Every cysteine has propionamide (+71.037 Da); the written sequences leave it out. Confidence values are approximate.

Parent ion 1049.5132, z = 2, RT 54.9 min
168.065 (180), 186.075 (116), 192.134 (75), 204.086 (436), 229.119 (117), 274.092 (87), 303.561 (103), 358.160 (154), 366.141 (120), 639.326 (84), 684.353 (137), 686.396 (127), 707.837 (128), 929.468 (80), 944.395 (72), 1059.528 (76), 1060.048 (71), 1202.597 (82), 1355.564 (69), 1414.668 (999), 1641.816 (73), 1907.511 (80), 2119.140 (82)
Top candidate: VEEVNLPDCVNEGQVQVR
Certainty: probable, 90%
PTMs: only the fixed ones
Intensity explained: 53%
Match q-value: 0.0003
Neutral mass: 2097.012 Da
Residues the ladder does not order: V1-E2, N5-L6, P7-D8, C9-V10, N11-E12, G13-R18
Identified fragments: 686.396 y6, 929.468 y8 +NE, 1202.597 y10 +CV, 1414.668 y12 +PD, 707.837 y12++, 1641.816 y14 +NL, 229.119 b2 +VE, 358.160 b3 +E, 684.353 b6 +VNL

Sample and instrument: Species of origin: Bos taurus. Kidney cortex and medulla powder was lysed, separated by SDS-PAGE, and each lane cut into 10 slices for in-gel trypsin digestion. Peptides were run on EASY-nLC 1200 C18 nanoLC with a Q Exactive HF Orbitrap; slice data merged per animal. Conditions of this sample: strain: German Holstein; material: kidney cortex and medulla; medium: total mixed ration, 15% crude protein. Digestion: trypsin. Tandem mass spectra were obtained on Q Exactive HF.